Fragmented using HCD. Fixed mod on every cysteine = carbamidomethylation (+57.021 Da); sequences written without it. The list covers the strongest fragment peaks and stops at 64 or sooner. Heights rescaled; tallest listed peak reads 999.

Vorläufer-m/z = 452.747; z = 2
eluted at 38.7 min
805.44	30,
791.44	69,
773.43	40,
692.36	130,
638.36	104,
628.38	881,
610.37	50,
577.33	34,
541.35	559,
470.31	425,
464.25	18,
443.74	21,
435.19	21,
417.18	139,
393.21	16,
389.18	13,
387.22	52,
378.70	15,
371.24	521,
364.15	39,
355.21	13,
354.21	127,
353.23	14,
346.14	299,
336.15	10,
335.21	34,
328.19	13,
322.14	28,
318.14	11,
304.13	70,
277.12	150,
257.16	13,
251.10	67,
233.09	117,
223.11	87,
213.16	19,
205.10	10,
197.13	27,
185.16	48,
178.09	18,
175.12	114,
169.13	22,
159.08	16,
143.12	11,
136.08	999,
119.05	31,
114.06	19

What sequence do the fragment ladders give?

Precursor neutral mass is 903.479 Da (m/z 452.747, charge state 2+).

Series: y; read from: C-terminus; start: water plus a proton (19.018):
y1 175.12: +156.10 = R
y3 371.24: +196.12 = tentatively P + V, order unknown
y4 470.31: +99.07 = V
y5 541.35: +71.04 = A
y6 628.38: +87.03 = S
y7 791.44: +163.06 = Y
What is left from the last y ion to MH+: 113.05 = A with the terminal +42.01

From a start of one proton (1.007), the b ions read from the N-terminal end:
b1 114.06: +113.05 = A with the terminal +42.01
b2 277.12: +163.06 = Y
b3 364.15: +87.03 = S
b4 435.19: +71.04 = A

Sequence with mass gaps: [+42.0106]-AYSAV<gap 196.12>R.

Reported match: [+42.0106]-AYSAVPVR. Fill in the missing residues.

The gap of 196.12 is PV, calculated 196.121.
Its calculated mass is 903.481 Da, and the precursor gives 903.479.

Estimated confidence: 99%
Fragment annotation: 136.08 is imm. Y | 628.38 is y6 | 541.35 is y5 | 371.24 is y3 | 470.31 is y4 | 346.14 is b3-H2O | 277.12 is b2 | 417.18 is b4-H2O | 354.21 is y3-NH3 | 233.09 is internal-YS-H2O | 175.12 is y1 | 223.11 is internal-YS-CO | 304.13 is internal-YSA-H2O | 791.44 is y7 | 251.10 is internal-YS | 387.22 is y7-H2O 2+ | 610.37 is y6-H2O | 773.43 is y7-H2O | 364.15 is b3 | 322.14 is internal-YSA | 197.13 is internal-VP | 169.13 is internal-VP-CO | 443.74 is p-H2O 2+ | 435.19 is b4 | 114.06 is b1 | 159.08 is internal-SA | 353.23 is y3-H2O | 257.16 is y2-NH3 | 336.15 is a3